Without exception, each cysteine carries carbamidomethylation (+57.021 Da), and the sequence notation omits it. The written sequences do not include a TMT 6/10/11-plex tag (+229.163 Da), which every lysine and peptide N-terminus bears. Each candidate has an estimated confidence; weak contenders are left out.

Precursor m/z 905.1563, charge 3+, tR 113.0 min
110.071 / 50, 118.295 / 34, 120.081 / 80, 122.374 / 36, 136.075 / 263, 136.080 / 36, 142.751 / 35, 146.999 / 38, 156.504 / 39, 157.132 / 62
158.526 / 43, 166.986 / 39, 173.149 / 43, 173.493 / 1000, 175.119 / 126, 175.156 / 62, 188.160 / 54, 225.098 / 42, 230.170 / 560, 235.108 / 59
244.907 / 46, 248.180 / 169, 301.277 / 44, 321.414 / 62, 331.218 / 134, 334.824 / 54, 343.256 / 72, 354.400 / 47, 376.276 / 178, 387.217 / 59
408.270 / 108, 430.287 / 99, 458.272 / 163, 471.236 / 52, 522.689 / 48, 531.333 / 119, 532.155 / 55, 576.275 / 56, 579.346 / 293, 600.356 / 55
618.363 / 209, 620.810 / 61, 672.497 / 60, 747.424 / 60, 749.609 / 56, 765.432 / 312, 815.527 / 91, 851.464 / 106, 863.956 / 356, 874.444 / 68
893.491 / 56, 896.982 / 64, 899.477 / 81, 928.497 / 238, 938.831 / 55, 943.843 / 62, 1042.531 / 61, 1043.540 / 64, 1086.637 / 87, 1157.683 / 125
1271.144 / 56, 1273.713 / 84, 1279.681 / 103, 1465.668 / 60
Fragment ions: 175.119: y(1); 458.272: y(4); 815.527: y(5); 408.270: y(5)++; 1086.637: y(8); 1157.683: y(9); 579.346: y(9)++; 893.491: y(15)++; 331.218: b(1); 430.287: b(2); 531.333: b(3); 618.363: b(4); 765.432: b(5); 928.497: b(6); 1042.531: b(7); 600.356: b(4)-H2O; 747.424: b(5)-H2O; 899.477: prec-NH3+++; 120.081: imm. F; 136.075: imm. Y; 230.170: tag ion; 1043.540: b(7) 13C
ID: TVTSFYNQSAIDAAAEKPSVR - very strong
Elemental formula: C114[13C]8H195N29[15N]2O38; Precursor error: -0.7 ppm; Matched intensity: 47%; Bonds covered: 12 of 20; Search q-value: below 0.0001; Order taken from the database: Q8-D12, A14-E16, P18-V20

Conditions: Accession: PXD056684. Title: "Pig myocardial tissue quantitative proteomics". Species of origin: Sus scrofa domesticus. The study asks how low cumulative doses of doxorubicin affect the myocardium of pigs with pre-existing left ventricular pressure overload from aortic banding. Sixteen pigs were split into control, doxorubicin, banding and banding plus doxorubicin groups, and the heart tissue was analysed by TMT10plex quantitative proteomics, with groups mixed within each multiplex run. Conditions of this sample: strain: Large White; material: myocardial tissue. The digesting enzyme was trypsin. Fragmentation by HCD; spectra measured on Orbitrap Fusion.